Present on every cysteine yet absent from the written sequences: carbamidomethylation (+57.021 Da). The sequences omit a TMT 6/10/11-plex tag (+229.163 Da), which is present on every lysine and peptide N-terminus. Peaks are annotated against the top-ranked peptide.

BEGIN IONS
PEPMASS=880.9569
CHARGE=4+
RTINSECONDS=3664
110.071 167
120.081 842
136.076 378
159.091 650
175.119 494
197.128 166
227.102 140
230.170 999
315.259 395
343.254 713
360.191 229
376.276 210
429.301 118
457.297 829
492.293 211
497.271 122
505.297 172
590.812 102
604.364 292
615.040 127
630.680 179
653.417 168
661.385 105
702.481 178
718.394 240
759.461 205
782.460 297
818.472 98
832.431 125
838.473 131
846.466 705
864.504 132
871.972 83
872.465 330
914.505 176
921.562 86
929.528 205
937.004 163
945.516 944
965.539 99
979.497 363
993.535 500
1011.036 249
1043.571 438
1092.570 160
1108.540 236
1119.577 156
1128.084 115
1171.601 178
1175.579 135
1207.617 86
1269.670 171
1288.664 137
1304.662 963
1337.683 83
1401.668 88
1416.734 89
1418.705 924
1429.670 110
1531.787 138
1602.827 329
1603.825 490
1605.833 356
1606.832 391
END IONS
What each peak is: 120.08 Imm-F, 136.08 Imm-Y, 159.09 Imm-W, 175.12 y1+, 230.17 whole tag, 505.30 b3+, 604.36 b4+, 630.68 y12+++, 661.39 b5+, 702.48 y4+, 759.46 y9++, 818.47 a7+, 846.47 b7+, 937.00 y12-NH3++, 945.52 y12++, 965.54 a8+, 993.54 b8+, 1011.04 y13++, 1092.57 y14++, 1119.58 y15-NH3++, 1128.08 y15++, 1171.60 y16++, 1337.68 b11+
Leading candidate: AGFVGGQFWSAYMPCDTQNKDAVKR
Confidence: 99%
PTMs: only the fixed ones; Calculated mass: 3519.8000 Da; Error: -0.4 ppm; Bonds covered: 13 of 24; Neutral mass: 3519.798 Da; Residues the ladder does not order: A1-F3, G6-Q7, P14-D16, T17-D21, A22-K24

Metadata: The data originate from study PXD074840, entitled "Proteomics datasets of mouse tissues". This sample is of Mus musculus origin. Tissue lysis in RIPA, acetone precipitation, trypsin digestion, TMT11plex labelling, ZIC-HILIC glycopeptide enrichment; Vanquish Neo nanoLC, Orbitrap Exploris 240, DDA stepped HCD. Sample conditions: strain: C57BL/6N; sex: male and female mixed in TMT set. Protease used: trypsin. Setup: Orbitrap Exploris 240, HCD.